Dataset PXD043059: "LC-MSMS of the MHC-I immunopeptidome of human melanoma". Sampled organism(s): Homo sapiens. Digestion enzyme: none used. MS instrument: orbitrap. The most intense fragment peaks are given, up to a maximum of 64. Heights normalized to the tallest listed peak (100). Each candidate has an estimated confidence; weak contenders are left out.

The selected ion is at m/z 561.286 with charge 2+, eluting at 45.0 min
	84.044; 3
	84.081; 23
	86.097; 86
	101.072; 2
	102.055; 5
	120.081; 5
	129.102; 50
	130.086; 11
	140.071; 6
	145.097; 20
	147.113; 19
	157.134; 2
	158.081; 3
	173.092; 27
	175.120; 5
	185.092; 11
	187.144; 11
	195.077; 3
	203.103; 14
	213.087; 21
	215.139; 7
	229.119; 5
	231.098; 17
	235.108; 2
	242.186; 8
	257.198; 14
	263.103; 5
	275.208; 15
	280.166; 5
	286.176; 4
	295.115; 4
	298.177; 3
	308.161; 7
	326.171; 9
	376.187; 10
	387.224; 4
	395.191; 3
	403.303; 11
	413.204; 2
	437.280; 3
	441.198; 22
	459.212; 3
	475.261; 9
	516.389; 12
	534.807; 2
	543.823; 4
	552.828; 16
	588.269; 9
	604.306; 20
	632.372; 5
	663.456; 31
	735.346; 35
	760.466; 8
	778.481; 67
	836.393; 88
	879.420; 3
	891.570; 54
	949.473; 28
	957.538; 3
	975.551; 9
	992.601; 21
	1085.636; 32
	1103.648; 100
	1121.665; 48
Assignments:
mz,ion
84.044,Imm-E-H2O
86.097,Imm-L/I
102.055,Imm-E
145.097,a(2)
173.092,b(2)
175.120,y(1)
286.176,b(3)
387.224,b(4)
475.261,y(4)
604.306,y(5)
735.346,y(6)
836.393,y(7)
949.473,y(8)
Ranking: {"TAITMENVSR": "firm, 99%"}
Elemental formula: C45H80N14O17S | Monoisotopic mass: 1120.5547 Da | Share of listed intensity explained: 31% | Cleavages seen: 6 of 9 | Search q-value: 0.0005 | Observed mass: 1120.557 Da
Likely also present: ETIDFLKKK/2 at m/z 561.33, with y(1) 147.113, b(2) 231.098, y(2) 275.208, y(3) 403.303, b(4) 459.212, y(4) 516.389, y(5) 663.456, y(6) 778.481, y(7) 891.570, b(8) 975.551